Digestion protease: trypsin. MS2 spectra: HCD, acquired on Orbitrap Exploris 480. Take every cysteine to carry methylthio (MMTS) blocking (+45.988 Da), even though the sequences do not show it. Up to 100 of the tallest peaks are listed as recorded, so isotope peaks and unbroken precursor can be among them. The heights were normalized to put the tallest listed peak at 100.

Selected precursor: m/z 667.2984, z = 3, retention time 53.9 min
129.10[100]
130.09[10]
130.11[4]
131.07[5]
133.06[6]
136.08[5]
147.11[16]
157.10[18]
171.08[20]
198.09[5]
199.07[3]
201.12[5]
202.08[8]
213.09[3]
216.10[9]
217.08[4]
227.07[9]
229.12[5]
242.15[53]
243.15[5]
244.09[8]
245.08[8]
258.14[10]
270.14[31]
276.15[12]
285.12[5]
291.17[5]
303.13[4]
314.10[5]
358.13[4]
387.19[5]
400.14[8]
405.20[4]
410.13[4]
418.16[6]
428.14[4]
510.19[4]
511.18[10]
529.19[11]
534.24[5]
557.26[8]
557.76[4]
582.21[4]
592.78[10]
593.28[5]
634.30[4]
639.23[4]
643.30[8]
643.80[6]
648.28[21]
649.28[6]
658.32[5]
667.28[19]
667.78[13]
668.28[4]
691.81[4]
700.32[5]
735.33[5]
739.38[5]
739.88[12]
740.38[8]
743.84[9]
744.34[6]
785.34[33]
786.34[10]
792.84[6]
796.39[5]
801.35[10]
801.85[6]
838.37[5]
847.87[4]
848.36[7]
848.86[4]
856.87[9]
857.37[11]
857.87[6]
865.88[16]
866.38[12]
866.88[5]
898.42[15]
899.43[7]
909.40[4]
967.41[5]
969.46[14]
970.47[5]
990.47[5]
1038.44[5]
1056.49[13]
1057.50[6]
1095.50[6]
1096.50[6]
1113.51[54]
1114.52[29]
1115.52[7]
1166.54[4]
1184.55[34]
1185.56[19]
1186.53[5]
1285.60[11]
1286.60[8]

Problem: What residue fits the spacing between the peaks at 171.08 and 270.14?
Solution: Between the peaks lies a gap of 99.06, matching valine (V), for which the residue mass is 99.07.

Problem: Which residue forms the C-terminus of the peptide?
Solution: Lysine (K).

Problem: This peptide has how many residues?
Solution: Length: 19 residues.

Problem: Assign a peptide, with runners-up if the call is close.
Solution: (ac)-AGVEDSNTAGSALHNEEEK (prob. 99%)

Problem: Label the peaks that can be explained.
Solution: y1 (147.11) | y2 (276.15) | y3 (405.20) | y4 (534.24) | y5 (648.28) | y6 (785.34) | y7 (898.42) | y8 (969.46) | y9 (1056.49) | y10 (1113.51) | y10(2+) (557.26) | y11 (1184.55) | y11(2+) (592.78) | y12 (1285.60) | y12(2+) (643.30) | y13(2+) (700.32) | y14(2+) (743.84) | y15(2+) (801.35) | y16(2+) (865.88) | b2 (171.08) | b3 (270.14) | y1-18 (129.10) | y1-17 (130.09) | y2-18 (258.14) | y3-18 (387.19) | y10-18 (1095.50) | y11-18 (1166.54) | y12-18(2+) (634.30) | y13-17(2+) (691.81) | y14-17(2+) (735.33) | y15-17(2+) (792.84) | y16-18(2+) (856.87) | y16-17(2+) (857.37) | a3 (242.15) | int(GV) (157.10) | int(NT-18) (198.09) | int(VE-28) (201.12) | int(SN) (202.08) | int(NT) (216.10) | int(ED-28) (217.08) | int(ED-18) (227.07) | int(VE) (229.12) | int(NE) (244.09) | int(ED) (245.08) | int(SNT-18) (285.12) | int(SNT) (303.13) | int(DSNT) (418.16) | int(HNEE) (510.19) | y1-18+i (130.11) | a3+i (243.15) | y10(2+)+i (557.76) | y11(2+)+i (593.28) | y12(2+)+i (643.80) | y5+i (649.28) | y14(2+)+i (744.34) | y6+i (786.34) | y15(2+)+i (801.85) | y16-17(2+)+i (857.87) | y16(2+)+i (866.38) | y16(2+)+2i (866.88) | y7+i (899.43) | y8+i (970.47) | y9+i (1057.50) | y10-18+i (1096.50) | y10+i (1114.52) | y10+2i (1115.52) | y11+i (1185.56) | y12+i (1286.60)

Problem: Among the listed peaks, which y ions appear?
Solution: y1, y2, y3, y4, y5, y6, y7, y8, y9, y10, y11, y12, y13, y14, y15 and y16.

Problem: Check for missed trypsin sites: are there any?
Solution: None.